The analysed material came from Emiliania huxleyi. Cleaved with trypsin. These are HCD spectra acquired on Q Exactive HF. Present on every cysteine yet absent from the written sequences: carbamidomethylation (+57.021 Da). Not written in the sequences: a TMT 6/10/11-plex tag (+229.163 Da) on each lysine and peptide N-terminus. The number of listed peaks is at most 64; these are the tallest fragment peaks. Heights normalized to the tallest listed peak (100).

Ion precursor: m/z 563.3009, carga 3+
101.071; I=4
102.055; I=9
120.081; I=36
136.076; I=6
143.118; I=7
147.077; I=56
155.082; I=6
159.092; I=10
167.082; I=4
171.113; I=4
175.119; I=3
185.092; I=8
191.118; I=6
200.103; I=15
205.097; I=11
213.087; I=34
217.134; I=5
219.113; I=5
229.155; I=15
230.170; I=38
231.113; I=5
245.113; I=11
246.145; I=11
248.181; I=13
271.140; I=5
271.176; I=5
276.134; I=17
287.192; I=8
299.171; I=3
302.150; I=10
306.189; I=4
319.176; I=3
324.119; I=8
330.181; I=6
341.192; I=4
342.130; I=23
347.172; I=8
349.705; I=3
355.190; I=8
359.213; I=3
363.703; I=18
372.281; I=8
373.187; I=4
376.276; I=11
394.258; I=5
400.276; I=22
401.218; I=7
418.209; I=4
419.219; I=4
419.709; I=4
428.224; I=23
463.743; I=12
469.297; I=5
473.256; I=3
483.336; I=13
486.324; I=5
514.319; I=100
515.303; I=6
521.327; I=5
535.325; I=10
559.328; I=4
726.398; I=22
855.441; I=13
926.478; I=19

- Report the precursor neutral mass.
  The value is 1686.881 Da, the product of (m/z − 1.00728) and 3.

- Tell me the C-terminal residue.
  Residue: glutamine (Q).

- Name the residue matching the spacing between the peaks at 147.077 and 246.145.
  They sit 99.068 apart, and that matches valine (V) (residue mass 99.068).

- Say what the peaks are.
  m/z 147.08: y1+
m/z 246.15: y2+
m/z 287.19: b1+
m/z 400.28: b2+
m/z 514.32: b3+
m/z 726.40: b5+
m/z 855.44: b6+
m/z 926.48: b7+
m/z 299.17: y3-H2O+
m/z 372.28: a2+
m/z 486.32: a3+
m/z 200.10: GAA internal
m/z 276.13: AFG internal
m/z 324.12: PDE-H2O internal
m/z 342.13: PDE internal
m/z 347.17: AFGA internal
m/z 101.07: Q immonium
m/z 102.06: E immonium
m/z 120.08: F immonium
m/z 230.17: tag ion

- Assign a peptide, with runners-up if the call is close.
  GINPDEAVAFGAAVQ
Match probability: 0.99
Could also be: none in contention

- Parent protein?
  Heat shock protein 70 (EMIHUDRAFT_442092, R1F8P6), residues 381 to 395.